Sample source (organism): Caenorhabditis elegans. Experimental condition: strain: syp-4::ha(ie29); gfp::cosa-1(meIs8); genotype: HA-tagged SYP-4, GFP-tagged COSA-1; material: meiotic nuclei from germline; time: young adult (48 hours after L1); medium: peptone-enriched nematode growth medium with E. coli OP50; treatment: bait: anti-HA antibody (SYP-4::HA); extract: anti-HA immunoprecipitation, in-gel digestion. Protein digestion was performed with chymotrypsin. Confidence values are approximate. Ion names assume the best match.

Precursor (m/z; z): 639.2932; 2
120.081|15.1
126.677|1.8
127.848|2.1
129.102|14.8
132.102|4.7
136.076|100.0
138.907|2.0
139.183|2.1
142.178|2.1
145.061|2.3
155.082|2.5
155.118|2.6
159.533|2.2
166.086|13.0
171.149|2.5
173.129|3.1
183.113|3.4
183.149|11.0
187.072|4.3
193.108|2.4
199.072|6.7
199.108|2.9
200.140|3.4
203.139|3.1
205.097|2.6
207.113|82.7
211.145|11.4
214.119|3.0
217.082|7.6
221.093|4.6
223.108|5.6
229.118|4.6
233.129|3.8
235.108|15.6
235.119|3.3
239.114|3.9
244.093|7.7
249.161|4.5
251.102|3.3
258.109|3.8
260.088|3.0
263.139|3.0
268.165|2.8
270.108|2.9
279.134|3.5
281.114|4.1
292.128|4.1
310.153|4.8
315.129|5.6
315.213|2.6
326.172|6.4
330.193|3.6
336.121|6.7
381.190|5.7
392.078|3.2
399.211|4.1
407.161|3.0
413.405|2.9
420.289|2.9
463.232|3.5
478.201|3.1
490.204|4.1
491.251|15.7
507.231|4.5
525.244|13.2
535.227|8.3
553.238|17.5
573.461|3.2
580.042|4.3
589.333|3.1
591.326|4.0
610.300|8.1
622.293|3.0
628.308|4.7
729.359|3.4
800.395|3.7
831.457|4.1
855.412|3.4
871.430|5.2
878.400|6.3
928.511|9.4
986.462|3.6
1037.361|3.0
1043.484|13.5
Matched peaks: [(166.086, "y1 +F"), (281.114, "y2 +D"), (491.251, "y4 +PL"), (628.308, "y5 +H"), (729.359, "y6 +T"), (800.395, "y7 +A"), (871.430, "y8 +A"), (986.462, "y9 +D"), (1043.484, "y10 +G"), (235.108, "b2 +AY"), (292.128, "b3 +G"), (407.161, "b4 +D"), (478.201, "b5 +A"), (610.300, "y5-H2O"), (207.113, "a2"), (183.149, "internal PL-CO"), (187.072, "internal DA"), (211.145, "internal PL"), (221.093, "internal YG"), (229.118, "internal LD"), (235.119, "internal HP"), (239.114, "internal TH"), (244.093, "internal GDA"), (258.109, "internal DAA"), (310.153, "internal ATH"), (315.129, "internal GDAA"), (326.172, "internal PLD"), (336.121, "internal YGD"), (381.190, "internal AATH"), (463.232, "internal HPLD"), (120.081, "Imm-F"), (136.076, "Imm-Y")]
Best match: AYGDAATHPLDF [99%]
Mods: none | Molecular formula: C58H80N14O19 | Precursor mass error: -0.4 ppm | Share of listed intensity explained: 63% | Bond coverage: 9 of 11 | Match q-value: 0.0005 | From protein: Acetyl-CoA acetyltransferase homolog, mitochondrial (kat-1, Q22100) | Location: 294-305